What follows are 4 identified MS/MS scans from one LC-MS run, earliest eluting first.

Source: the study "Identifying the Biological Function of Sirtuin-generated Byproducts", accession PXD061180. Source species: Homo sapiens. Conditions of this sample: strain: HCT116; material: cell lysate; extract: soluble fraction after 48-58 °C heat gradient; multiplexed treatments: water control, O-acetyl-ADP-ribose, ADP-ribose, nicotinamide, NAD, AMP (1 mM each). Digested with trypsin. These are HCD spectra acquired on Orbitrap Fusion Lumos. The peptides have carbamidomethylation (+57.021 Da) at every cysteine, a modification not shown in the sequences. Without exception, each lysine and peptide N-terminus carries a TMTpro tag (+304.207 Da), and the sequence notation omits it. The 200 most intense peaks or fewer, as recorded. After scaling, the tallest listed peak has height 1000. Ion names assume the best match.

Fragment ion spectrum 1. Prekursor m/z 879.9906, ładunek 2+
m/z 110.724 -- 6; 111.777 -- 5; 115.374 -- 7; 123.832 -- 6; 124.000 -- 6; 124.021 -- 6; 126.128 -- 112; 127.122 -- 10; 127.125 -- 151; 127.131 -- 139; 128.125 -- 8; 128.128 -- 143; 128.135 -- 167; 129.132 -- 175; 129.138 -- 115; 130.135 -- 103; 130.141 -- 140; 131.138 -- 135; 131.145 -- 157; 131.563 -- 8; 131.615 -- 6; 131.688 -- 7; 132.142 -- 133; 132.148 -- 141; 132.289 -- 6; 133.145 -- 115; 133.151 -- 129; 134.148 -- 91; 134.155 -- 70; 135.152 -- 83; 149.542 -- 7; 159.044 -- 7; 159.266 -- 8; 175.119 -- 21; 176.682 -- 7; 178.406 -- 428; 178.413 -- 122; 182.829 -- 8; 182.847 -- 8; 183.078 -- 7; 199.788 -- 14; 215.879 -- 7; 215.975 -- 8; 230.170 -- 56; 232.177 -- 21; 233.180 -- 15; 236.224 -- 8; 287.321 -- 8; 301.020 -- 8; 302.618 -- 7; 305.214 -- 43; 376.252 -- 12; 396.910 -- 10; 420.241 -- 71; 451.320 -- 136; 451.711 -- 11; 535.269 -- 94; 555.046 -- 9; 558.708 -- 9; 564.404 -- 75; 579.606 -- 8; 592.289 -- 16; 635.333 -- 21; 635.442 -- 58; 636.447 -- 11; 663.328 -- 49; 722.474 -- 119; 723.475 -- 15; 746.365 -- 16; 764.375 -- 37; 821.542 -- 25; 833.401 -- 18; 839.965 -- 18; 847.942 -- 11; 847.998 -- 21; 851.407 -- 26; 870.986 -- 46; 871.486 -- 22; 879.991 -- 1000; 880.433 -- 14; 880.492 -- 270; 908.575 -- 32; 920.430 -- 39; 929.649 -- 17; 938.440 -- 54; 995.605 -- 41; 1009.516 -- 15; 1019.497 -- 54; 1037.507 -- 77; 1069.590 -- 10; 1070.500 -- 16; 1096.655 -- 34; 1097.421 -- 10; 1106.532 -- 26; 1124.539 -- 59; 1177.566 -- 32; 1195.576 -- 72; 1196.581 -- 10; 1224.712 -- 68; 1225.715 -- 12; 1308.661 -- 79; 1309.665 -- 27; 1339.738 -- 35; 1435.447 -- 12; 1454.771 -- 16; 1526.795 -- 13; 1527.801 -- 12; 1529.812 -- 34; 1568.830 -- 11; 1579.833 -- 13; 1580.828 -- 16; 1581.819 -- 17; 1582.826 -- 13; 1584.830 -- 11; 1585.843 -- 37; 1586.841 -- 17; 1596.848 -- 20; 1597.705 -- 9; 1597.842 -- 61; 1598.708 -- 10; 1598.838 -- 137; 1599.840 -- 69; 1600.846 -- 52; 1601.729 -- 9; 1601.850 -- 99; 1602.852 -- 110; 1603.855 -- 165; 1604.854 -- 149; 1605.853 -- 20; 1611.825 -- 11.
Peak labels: 879.991 p^2+, 880.492 p^2+ M+1, 129.132 reporter, 128.135 reporter, 131.145 reporter, 127.125 reporter, 128.128 reporter, 132.148 reporter, 130.141 reporter, 127.131 reporter, 451.320 y1, 131.138 reporter, 132.142 reporter, 133.151 reporter, 722.474 y4, 133.145 reporter, 129.138 reporter, 126.128 reporter, 130.135 reporter, 535.269 b2, 134.148 reporter, 135.152 reporter, 1308.661 b11, 1037.507 b8, 564.404 y2, 1195.576 b10, 420.241 b1, 134.155 reporter, 1224.712 y10, 1124.539 b9, 635.442 y3, 1019.497 b8-H2O, 938.440 b7, 663.328 b4, 870.986 p-H2O^2+, 305.214 cleaved tag, 995.605 y7, 920.430 b7-H2O, 764.375 b5, 1339.738 y11, 1096.655 y8, 908.575 y6, 1177.566 b10-H2O, 1309.665 b11 M+1, 1106.532 b9-H2O, 851.407 b6, 821.542 y5, 871.486 p-H2O^2+ M+1, 635.333 a4, 833.401 b6-H2O, 746.365 b5-H2O, 592.289 b3, 1009.516 a8, 723.475 y4 M+1, 1225.715 y10 M+1, 636.447 y3 M+1, 127.122 reporter, 1196.581 b10 M+1, 128.125 reporter
Call: DDGATSSVSALK [confident, 99%]
Organism: Homo sapiens; Observed mass: 1757.967 Da; Stretches of unproven order: none

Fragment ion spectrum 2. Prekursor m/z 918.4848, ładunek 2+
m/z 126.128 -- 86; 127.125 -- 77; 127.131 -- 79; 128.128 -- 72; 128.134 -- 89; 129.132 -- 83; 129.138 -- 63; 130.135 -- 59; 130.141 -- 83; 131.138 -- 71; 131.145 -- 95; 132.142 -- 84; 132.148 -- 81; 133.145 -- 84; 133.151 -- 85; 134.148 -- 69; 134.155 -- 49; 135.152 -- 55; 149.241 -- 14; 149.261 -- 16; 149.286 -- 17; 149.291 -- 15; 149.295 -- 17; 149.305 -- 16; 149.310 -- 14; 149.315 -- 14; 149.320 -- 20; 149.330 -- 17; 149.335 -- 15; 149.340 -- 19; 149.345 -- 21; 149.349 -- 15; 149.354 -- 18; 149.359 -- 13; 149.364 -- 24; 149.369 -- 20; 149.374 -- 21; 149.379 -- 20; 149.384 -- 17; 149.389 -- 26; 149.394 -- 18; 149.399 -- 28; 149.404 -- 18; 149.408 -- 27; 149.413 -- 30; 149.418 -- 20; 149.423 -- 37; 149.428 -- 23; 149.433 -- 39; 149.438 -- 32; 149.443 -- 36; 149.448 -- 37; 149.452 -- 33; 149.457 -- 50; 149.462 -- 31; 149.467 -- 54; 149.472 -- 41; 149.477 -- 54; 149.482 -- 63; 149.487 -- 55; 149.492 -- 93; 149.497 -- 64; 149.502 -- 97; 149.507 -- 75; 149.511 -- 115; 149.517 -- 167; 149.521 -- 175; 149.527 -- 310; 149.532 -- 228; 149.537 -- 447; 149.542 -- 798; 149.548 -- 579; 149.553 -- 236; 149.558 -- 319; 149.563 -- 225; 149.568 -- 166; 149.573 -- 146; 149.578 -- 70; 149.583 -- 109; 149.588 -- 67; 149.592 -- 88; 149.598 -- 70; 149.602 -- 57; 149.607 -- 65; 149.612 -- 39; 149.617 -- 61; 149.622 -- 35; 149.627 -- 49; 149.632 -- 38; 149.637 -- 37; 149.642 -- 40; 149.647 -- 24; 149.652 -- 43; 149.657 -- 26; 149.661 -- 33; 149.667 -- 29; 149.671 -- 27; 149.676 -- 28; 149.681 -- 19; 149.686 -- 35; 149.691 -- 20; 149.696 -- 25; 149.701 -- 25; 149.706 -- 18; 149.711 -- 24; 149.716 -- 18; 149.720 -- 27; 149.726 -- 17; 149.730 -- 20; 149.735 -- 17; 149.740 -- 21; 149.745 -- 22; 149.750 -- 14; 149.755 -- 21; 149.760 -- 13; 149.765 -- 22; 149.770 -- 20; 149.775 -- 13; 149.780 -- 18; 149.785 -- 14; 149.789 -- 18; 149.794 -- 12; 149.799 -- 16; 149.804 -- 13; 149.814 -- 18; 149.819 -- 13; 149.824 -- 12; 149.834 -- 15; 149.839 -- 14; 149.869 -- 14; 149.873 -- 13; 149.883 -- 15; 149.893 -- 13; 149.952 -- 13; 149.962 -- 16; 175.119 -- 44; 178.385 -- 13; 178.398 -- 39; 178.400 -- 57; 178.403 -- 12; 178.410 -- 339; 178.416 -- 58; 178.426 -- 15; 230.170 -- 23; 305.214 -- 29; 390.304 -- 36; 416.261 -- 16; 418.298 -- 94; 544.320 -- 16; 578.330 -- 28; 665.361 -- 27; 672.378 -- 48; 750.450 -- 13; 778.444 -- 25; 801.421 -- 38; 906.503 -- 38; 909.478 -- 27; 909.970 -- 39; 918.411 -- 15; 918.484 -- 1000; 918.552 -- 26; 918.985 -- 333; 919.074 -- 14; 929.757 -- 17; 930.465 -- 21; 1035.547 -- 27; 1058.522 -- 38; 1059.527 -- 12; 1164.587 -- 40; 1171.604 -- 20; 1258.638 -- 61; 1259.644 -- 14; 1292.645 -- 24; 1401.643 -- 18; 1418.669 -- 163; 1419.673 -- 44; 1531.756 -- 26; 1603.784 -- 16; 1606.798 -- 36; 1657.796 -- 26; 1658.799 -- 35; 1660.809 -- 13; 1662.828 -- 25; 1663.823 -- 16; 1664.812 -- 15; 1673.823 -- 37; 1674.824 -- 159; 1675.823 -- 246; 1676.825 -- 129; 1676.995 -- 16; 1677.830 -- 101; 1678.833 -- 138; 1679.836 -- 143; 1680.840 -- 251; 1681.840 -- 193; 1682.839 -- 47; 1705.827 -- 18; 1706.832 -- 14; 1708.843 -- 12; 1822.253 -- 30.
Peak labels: 918.484 p^2+, 918.985 p^2+ M+1, 1418.669 y11, 131.145 reporter, 418.298 b1, 128.134 reporter, 126.128 reporter, 133.151 reporter, 132.142 reporter, 133.145 reporter, 130.141 reporter, 129.132 reporter, 132.148 reporter, 127.131 reporter, 127.125 reporter, 128.128 reporter, 131.138 reporter, 134.148 reporter, 129.138 reporter, 1258.638 y10, 130.135 reporter, 135.152 reporter, 134.155 reporter, 672.378 y5, 1419.673 y11 M+1, 175.119 y1, 1164.587 b7, 909.970 p-NH3^2+, 1058.522 y8, 801.421 y6, 906.503 b5, 390.304 a1, 305.214 cleaved tag, 578.330 b2, 1035.547 b6, 665.361 b3, 909.478 p-H2O^2+, 778.444 b4, 1292.645 b8, 930.465 y7, 1171.604 y9, 1401.643 y11-NH3, 416.261 y3, 544.320 y4, 1259.644 y10 M+1, 750.450 a4, 1059.527 y8 M+1
Call: ICSLQEEQQQLR [fairly confident, 90%]
Organism: Homo sapiens; Observed mass: 1834.955 Da; Stretches of unproven order: Q10-L11

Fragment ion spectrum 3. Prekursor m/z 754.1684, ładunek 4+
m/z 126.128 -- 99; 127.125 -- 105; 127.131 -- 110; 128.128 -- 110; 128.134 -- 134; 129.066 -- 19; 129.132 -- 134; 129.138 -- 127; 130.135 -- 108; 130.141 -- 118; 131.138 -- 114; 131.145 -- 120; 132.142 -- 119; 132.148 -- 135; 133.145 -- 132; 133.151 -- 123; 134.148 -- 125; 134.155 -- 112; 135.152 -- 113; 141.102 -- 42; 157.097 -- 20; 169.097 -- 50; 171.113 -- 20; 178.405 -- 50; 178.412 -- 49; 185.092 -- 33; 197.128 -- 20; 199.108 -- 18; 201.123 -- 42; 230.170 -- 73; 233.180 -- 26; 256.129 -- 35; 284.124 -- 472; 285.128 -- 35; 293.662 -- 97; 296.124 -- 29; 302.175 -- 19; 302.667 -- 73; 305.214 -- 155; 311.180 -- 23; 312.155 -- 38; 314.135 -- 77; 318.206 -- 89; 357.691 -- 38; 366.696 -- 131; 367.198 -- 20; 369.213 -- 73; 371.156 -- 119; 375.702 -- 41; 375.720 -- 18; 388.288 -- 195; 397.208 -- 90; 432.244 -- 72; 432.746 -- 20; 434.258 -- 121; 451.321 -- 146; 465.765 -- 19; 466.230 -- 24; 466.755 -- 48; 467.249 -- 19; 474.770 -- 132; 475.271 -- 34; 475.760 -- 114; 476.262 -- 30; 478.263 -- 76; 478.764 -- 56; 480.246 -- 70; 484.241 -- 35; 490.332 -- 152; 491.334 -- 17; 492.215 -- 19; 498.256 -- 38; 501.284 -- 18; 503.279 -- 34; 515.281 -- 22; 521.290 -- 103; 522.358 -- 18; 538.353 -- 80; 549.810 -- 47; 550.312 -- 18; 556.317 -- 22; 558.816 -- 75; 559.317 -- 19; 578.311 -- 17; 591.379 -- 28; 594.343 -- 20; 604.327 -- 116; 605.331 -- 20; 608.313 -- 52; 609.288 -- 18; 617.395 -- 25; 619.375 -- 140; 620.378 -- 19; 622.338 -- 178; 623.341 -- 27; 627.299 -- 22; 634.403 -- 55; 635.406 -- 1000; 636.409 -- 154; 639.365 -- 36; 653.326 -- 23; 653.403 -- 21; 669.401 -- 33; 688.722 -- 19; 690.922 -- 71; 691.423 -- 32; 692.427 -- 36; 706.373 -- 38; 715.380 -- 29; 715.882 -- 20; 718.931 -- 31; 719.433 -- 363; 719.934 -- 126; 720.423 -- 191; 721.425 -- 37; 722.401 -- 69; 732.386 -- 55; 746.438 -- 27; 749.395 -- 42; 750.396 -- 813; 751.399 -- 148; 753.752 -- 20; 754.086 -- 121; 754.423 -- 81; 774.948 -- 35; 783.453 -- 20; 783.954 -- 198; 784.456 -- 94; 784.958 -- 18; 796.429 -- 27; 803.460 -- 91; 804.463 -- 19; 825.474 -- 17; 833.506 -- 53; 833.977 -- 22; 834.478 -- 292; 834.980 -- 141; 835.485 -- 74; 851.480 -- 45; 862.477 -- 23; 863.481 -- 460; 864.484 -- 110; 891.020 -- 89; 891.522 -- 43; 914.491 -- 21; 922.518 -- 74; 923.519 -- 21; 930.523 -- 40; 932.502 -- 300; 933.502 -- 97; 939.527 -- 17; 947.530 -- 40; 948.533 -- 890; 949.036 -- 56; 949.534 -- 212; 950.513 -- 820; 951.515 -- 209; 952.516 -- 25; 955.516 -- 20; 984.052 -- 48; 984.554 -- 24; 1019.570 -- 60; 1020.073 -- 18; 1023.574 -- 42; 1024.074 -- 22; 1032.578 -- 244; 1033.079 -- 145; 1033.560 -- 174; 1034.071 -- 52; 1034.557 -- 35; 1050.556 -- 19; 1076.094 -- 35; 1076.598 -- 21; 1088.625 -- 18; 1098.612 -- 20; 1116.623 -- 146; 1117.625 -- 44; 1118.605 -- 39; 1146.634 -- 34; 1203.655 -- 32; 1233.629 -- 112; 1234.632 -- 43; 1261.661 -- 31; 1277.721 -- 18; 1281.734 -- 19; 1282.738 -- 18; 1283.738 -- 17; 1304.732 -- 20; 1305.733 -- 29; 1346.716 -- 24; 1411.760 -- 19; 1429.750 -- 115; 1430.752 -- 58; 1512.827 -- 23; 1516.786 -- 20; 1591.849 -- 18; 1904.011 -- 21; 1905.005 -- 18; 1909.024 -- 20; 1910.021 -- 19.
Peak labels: 635.406 y3, 948.533 y6, 950.513 b6, 750.396 b4, 284.124 int. PAD, 863.481 b5, 719.433 y8^2+, 932.502 b6-H2O, 834.478 y10^2+, 1032.578 y14^2+, 949.534 y6 M+1, 951.515 b6 M+1, 783.954 y9^2+, 720.423 int. TEGK, 622.338 b3, 1033.560 b14^2+, 305.214 cleaved tag, 636.409 y3 M+1, 490.332 int. GK, 751.399 b4 M+1, 451.321 y1, 1033.079 y14^2+ M+1, 834.980 y10^2+ M+1, 619.375 int. EGK, 132.148 reporter, 128.134 reporter, 129.132 reporter, 474.770 y6^2+, 133.145 reporter, 129.138 reporter, 719.934 y8^2+ M+1, 134.148 reporter, 133.151 reporter, 434.258 b1, 131.145 reporter, 132.142 reporter, 371.156 int. SPAD, 130.141 reporter, 604.327 b3-H2O, 1429.750 b11-H2O, 131.138 reporter, 135.152 reporter, 1233.629 b9, 134.155 reporter, 127.131 reporter, 128.128 reporter, 864.484 b5 M+1, 130.135 reporter, 127.125 reporter, 521.290 b2, 126.128 reporter, 933.502 b6-H2O M+1, 784.456 y9^2+ M+1, 397.208 int. PADL, 891.020 y11^2+, 318.206 y3^2+, 538.353 y2, 314.135 int. PTD, 835.485 a5, 922.518 a6, 369.213 int. LSPA, 690.922 y7^2+, 722.401 a4, 1430.752 b11-H2O M+1, 732.386 b4-H2O, 1034.071 b14^2+ M+1, 169.097 int. PA, 984.052 y13^2+, 851.480 y5, 891.522 y11^2+ M+1, 1234.632 b9 M+1, 141.102 int. PA-CO, 1023.574 y14-H2O^2+, 201.123 int. LS, 930.523 y6-H2O, 1118.605 b8, 498.256 int. PADLT, 721.425 int. TEGK M+1, 256.129 int. SPA, 285.128 int. PAD M+1, 1076.094 y15^2+, 774.948 y9-H2O^2+, 475.271 y6^2+ M+1, 503.279 b2-H2O, 185.092 int. SP, 691.423 y7^2+ M+1, 296.124 int. PTD-H2O, 746.438 int. KPTD, 623.341 b3 M+1, 617.395 y3-H2O, 952.516 b6 M+2, 1346.716 b10, 984.554 y13^2+ M+1, 627.299 int. PADLTE, 1024.074 y14-H2O^2+ M+1, 1076.598 y15^2+ M+1, 923.519 a6 M+1, 157.097 int. SP-CO, 594.343 y11^3+, 171.113 int. PT-CO, 605.331 b3-H2O M+1, 465.765 y6-H2O^2+, 620.378 int. EGK M+1, 688.722 y14^3+, 199.108 int. PT, 375.720 y4^2+, 784.958 y9^2+ M+2, 825.474 y10-H2O^2+, 491.334 int. GK M+1, 939.527 y12-H2O^2+
Call: ESTQLSPADLTEGKPTDPSK [confident, 99%]
Organism: Homo sapiens; Observed mass: 3012.644 Da; Stretches of unproven order: none

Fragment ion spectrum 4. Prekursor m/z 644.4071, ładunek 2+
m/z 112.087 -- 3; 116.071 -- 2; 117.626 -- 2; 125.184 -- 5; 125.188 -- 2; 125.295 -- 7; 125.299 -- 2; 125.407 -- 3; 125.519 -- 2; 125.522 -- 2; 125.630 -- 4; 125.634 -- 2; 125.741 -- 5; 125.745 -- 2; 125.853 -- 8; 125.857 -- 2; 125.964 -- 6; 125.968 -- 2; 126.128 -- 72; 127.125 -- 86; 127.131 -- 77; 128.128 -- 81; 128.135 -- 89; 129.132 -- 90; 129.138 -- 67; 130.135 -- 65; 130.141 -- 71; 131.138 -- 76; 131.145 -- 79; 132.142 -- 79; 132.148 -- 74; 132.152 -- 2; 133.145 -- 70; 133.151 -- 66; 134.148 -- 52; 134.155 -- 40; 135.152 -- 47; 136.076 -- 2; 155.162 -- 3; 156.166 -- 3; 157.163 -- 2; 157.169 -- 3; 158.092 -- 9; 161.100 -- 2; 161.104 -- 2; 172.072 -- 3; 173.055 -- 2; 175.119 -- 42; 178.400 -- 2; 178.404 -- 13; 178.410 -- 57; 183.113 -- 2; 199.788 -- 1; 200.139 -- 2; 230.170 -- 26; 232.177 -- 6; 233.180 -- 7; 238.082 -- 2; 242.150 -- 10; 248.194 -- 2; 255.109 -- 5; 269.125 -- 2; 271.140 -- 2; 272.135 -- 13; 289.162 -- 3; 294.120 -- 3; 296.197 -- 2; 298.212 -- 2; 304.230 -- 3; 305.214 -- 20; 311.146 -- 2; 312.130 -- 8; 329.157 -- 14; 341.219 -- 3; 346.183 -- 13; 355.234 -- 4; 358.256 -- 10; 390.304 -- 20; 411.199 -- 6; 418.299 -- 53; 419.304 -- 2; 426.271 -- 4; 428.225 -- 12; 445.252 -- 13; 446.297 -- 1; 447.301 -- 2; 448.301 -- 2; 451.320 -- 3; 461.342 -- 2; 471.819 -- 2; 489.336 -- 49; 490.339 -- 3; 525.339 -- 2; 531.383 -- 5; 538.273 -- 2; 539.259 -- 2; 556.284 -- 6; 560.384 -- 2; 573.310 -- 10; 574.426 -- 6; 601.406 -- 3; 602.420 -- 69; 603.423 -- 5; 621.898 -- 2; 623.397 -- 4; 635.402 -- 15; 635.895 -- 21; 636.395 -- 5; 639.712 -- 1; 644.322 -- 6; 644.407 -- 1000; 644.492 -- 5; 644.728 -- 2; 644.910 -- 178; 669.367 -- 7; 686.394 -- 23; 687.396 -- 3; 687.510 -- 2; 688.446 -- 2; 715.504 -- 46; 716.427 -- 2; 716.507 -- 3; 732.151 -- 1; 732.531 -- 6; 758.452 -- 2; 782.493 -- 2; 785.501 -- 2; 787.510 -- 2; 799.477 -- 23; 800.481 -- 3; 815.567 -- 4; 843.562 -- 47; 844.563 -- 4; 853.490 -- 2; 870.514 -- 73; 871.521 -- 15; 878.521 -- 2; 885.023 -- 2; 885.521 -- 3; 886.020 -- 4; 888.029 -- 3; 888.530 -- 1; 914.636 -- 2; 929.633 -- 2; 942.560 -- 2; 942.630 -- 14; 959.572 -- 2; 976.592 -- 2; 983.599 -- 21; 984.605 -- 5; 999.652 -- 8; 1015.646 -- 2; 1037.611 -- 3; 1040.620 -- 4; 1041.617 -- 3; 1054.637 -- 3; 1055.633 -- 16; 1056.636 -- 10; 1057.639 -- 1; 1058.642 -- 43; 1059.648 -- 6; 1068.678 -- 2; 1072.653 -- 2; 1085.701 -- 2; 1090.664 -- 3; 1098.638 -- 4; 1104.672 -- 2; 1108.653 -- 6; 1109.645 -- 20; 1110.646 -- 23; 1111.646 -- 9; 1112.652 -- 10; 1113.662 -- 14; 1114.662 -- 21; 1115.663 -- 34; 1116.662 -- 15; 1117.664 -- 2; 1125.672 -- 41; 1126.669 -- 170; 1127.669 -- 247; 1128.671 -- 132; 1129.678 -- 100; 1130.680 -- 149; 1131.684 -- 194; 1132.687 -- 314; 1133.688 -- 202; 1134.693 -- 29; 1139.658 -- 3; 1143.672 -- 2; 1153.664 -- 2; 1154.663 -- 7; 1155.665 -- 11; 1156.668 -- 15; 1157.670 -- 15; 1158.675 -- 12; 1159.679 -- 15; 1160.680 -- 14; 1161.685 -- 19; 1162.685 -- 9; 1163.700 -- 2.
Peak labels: 644.407 p^2+, 644.910 p^2+ M+1, 129.132 reporter, 128.135 reporter, 127.125 reporter, 128.128 reporter, 132.142 reporter, 131.145 reporter, 127.131 reporter, 131.138 reporter, 132.148 reporter, 870.514 y8, 126.128 reporter, 130.141 reporter, 133.145 reporter, 602.420 b3, 129.138 reporter, 133.151 reporter, 130.135 reporter, 418.299 b1, 134.148 reporter, 489.336 b2, 843.562 b5, 135.152 reporter, 715.504 b4, 175.119 y1, 134.155 reporter, 799.477 y7, 686.394 y6, 635.895 p-NH3^2+, 390.304 a1, 305.214 cleaved tag, 635.402 p-H2O^2+, 871.521 y8 M+1, 942.630 b6, 329.157 y3-NH3, 445.252 y4, 272.135 y2-NH3, 346.183 y3, 428.225 y4-NH3, 573.310 y5, 158.092 y1-NH3, 999.652 b7, 669.367 y6-NH3, 556.284 y5-NH3, 574.426 a3, 603.423 b3 M+1, 636.395 p-NH3^2+ M+1, 815.567 a5, 355.234 int. ILQ, 844.563 b5 M+1, 426.271 int. AILQ, 716.507 b4 M+1, 687.396 y6 M+1, 289.162 y2, 112.087 immonium R-NH3, 341.219 int. LQV, 800.481 y7 M+1, 490.339 b2 M+1, 298.212 int. AIL, 687.510 a4, 419.304 b1 M+1, 914.636 a6, 853.490 y8-NH3, 461.342 a2, 271.140 int. VGN, 132.152 reporter
Call: LAILQVGNR [confident, 99%]
Organism: Homo sapiens; Observed mass: 1286.800 Da; Stretches of unproven order: none